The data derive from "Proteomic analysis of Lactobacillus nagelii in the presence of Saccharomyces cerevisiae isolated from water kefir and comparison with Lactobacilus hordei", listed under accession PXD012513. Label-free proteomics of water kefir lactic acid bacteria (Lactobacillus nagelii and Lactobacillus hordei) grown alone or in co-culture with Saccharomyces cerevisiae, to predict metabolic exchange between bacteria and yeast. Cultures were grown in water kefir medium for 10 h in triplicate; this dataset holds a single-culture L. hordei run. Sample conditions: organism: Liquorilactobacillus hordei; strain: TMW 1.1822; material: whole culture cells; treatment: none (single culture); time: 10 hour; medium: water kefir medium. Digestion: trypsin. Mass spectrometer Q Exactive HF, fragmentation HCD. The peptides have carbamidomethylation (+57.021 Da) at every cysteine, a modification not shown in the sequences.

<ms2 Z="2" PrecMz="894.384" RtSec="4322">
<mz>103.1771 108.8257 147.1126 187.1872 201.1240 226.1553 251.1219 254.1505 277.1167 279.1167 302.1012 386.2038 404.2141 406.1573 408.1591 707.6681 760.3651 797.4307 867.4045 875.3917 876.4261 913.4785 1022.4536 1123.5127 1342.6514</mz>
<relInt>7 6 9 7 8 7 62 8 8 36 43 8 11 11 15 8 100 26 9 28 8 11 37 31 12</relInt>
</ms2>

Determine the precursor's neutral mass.
1786.753 Da = 2 × (m/z − 1.00728).

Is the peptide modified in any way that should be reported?
None.

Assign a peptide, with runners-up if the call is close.
MFEEQTFDPQMQEK, probability 99%

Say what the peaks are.
760.3651 = y6; 251.1219 = a2; 1022.4536 = y8; 279.1167 = b2; 1123.5127 = y9; 875.3917 = y7; 408.1591 = b3; 404.2141 = y3; 147.1126 = y1; 386.2038 = y3-H2O; 277.1167 = int(FE)